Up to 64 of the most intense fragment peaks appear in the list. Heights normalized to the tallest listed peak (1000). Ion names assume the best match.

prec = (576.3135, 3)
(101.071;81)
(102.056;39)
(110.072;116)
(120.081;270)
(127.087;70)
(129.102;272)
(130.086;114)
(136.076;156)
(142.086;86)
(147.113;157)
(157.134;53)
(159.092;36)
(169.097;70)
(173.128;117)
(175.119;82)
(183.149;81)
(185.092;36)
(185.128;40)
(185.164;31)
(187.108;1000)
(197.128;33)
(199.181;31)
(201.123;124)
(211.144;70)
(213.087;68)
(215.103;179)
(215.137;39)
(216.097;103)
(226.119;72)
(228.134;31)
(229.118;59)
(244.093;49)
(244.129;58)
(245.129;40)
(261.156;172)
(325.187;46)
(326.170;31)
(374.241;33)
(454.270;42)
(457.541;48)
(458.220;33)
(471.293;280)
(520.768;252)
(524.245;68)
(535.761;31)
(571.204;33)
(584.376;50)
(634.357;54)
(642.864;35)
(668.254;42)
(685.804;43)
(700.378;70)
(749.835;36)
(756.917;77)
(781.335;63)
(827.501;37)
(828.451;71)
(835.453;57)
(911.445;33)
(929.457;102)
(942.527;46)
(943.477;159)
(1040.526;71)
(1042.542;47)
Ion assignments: 147.113 [y1 +K], 261.156 [y2 +N], 374.241 [y3 +L], 471.293 [y4 +P], 584.376 [y5 +I], 827.501 [y7 +KD], 942.527 [y8 +D], 642.864 [y11^2+ +QTL], 700.378 [y12^2+ +D], 756.917 [y13^2+ +L], 215.103 [b2 +DV], 129.102 [y1-H2O], 130.086 [y1-NH3], 244.129 [y2-NH3], 454.270 [y4-NH3], 187.108 [a2], 325.187 [int PLN], 326.170 [int DIP], 101.071 [immonium Q]
Best match: DVLDQTLDKDIPLNK (confidence 0.99)
Modified residues: none
Formula: C75H127N19O27
Monoisotopic mass: 1725.9149 Da
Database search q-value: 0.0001
From protein: Nucleosome-remodeling factor subunit NURF301 (E(bx), Q9W0T1)
Taxon: Drosophila melanogaster
Measured neutral mass: 1725.919 Da

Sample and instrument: The sample analysed here came from Drosophila melanogaster. Digestion of the proteins employed trypsin. The instrument in this experiment was Q Exactive; ions were fragmented by HCD.